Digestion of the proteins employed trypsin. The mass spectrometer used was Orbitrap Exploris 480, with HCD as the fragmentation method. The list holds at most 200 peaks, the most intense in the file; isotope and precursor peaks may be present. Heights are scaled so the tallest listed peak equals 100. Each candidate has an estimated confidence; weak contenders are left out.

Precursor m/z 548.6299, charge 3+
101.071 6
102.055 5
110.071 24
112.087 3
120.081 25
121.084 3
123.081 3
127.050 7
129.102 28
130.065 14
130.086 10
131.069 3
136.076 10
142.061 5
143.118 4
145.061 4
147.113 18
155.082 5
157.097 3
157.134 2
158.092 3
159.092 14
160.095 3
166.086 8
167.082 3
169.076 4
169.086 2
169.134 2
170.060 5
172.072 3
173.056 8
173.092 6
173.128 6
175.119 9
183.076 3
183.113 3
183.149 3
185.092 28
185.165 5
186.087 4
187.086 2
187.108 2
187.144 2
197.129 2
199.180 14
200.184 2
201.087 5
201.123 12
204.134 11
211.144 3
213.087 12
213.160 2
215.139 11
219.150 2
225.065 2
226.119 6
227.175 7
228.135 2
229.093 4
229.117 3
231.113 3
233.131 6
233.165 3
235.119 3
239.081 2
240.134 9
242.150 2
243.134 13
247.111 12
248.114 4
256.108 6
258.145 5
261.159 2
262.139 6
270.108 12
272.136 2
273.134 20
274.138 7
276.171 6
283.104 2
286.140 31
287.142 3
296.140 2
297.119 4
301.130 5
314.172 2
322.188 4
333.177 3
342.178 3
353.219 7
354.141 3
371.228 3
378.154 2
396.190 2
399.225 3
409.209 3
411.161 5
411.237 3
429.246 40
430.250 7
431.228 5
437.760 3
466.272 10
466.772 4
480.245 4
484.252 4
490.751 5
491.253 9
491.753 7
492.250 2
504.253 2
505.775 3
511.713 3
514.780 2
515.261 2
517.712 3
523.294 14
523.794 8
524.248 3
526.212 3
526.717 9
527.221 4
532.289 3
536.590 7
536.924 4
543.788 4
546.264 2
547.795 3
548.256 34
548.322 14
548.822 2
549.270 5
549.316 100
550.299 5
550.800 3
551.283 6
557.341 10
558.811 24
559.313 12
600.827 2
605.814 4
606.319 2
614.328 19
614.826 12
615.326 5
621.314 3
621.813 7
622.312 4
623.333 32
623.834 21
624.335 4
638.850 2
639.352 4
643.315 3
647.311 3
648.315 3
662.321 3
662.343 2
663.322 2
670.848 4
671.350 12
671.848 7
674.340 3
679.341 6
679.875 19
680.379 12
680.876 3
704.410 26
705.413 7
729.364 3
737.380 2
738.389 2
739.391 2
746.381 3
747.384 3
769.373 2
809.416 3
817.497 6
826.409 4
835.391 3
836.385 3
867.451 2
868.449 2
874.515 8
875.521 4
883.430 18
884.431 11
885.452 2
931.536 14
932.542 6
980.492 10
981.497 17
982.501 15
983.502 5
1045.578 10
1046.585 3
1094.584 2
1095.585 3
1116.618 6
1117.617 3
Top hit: GDLLEANGGIFKPQGK 99%
Mods: none
Calculated mass: 1642.8679 Da
Matched intensity: 37%
Backbone bonds with an ion: 13 of 15
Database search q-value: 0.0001
Species: Streptomyces albidoflavus
Observed mass: 1642.868 Da
Annotation: 429.246 = y4; 623.333 = y12²⁺; 286.140 = b3; 129.102 = y1-H2O; 704.410 = y6; 120.081 = F immonium; 558.811 = y11²⁺; 623.834 = y12²⁺ isotope; 679.875 = y13²⁺; 614.328 = y12-H2O²⁺; 147.113 = y1; 523.294 = y10²⁺; 931.536 = y9; 559.313 = y11²⁺ isotope; 614.826 = y12-H2O²⁺ isotope; 680.379 = y13²⁺ isotope; 204.134 = y2; 557.341 = y5; 466.272 = y9²⁺; 130.086 = y1-NH3; 1045.578 = y10; 874.515 = y8; 173.056 = b2; 523.794 = y10²⁺ isotope; 705.413 = y6 isotope; 430.250 = y4 isotope; 101.071 = Q immonium; 932.542 = y9 isotope; 1116.618 = y11; 817.497 = y7; 102.055 = E immonium; 550.299 = y11-NH3²⁺; 615.326 = y12-H2O²⁺ 2nd isotope; 258.145 = a3; 624.335 = y12²⁺ 2nd isotope; 229.093 = int(NGG); 875.521 = y8 isotope; 145.061 = a2; 466.772 = y9²⁺ isotope; 371.228 = a4; 411.237 = y4-H2O; 437.760 = y8²⁺; 680.876 = y13²⁺ 2nd isotope; 342.178 = int(NGGI); 1117.617 = y11 isotope; 399.225 = b4; 121.084 = F immonium isotope; 1046.585 = y10 isotope; 287.142 = b3 isotope; 550.800 = y11-NH3²⁺ isotope; 514.780 = y10-NH3²⁺; 228.135 = int(GGI); 187.108 = y2-NH3; 314.172 = int(LEA)
Likely interfering peptide: NWVM(+15.99)IPHVTHFDK (3+), giving 262.139 = y2; 301.130 = b2; 409.209 = y3; 546.264 = y4; 647.311 = y5; 746.381 = y6; 980.492 = y8